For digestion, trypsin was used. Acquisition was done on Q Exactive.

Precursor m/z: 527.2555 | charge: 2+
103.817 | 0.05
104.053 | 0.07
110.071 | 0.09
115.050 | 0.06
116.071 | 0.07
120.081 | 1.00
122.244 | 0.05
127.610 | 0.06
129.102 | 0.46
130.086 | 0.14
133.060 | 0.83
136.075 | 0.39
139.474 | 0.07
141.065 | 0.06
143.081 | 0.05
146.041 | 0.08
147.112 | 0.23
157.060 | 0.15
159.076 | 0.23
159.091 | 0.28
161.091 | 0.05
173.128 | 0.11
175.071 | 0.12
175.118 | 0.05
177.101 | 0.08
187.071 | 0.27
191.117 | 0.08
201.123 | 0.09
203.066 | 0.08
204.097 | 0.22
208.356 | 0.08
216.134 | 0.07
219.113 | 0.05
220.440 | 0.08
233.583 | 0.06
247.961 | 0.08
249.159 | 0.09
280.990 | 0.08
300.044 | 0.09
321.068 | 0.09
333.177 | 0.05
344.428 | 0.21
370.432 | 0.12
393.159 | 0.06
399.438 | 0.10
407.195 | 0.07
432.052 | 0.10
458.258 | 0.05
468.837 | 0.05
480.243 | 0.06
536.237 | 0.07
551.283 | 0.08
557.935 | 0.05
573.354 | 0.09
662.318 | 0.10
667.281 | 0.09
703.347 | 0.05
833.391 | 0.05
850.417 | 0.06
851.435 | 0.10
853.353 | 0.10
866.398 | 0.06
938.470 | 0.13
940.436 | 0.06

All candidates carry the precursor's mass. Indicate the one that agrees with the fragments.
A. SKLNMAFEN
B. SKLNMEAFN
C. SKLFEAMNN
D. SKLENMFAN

SKLENMFAN, labeled D. The b and y ion matches total 2 for A, 3 for B, 2 for C and 6 for D.

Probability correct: 98%
Annotation: immonium M (104.053) | y1-H2O (115.050) | immonium F (120.081) | y1 (133.060) | y2-NH3 (187.071) | y2 (204.097) | b2 (216.134) | internal NMF (393.159) | b4 (458.258) | b6 (703.347) | b7-NH3 (833.391) | b7 (850.417)